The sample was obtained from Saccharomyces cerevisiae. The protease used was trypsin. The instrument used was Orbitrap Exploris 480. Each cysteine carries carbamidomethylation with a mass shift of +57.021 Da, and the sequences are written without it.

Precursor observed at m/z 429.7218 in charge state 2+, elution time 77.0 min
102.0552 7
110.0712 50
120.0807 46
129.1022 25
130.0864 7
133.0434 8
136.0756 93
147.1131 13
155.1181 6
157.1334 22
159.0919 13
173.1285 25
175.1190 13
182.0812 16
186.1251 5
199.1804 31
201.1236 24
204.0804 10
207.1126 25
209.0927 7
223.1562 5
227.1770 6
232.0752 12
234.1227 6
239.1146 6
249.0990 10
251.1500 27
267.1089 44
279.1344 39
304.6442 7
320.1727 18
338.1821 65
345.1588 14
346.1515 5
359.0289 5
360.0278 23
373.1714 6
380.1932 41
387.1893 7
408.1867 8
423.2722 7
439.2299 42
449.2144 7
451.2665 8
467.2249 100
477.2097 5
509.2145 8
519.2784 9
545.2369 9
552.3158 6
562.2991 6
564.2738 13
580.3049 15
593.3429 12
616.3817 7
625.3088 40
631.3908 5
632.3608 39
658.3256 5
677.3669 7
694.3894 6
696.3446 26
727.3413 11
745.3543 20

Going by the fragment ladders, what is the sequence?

Precursor: m/z 429.7218; charge: 2+; neutral mass: 857.429 Da.

Here is the y series, read from the C-terminus and starting from water plus a proton (19.018):
y1 182.0812: +163.0634 = Y
y2 279.1344: +97.0532 = P
y4 545.2369: +266.1025 = a mass that would fit E + H
y5 658.3256: +113.0887 = L/I
y6 745.3543: +87.0287 = S
Beyond the last y ion, up to the whole peptide (MH+): 113.08 = L/I

Series: b; read from: N-terminus; start: a proton (1.007):
b2 201.1236: +200.1163 = a mass that would fit L/I + S, or T + V
b4 451.2665: +250.1429 = a mass that would fit H + L/I
b5 580.3049: +129.0384 = E
b6 677.3669: +97.0620 = P
The gap from the last b ion to the whole peptide (MH+, less water) is 163.06, which corresponds to Y

b 451.2665 plus y 545.2369 differs from the neutral mass plus two protons by 137.06 = H

Record: peptide LSLHEPY, matched; mass 857.428 Da, calculated. The ladders do not distinguish L from I.

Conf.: 99%
Fragment assignments: 182.08 (y1), 279.13 (y2), 545.24 (y4), 658.33 (y5), 745.35 (y6), 201.12 (b2), 451.27 (b4), 580.30 (b5), 677.37 (b6), 727.34 (y6-H2O), 562.30 (b5-H2O), 173.13 (a2), 423.27 (a4), 552.32 (a5), 320.17 (internal SLH-H2O), 338.18 (internal SLH), 380.19 (internal LHE), 467.22 (internal SLHE), 102.06 (E immonium), 110.07 (H immonium), 136.08 (Y immonium)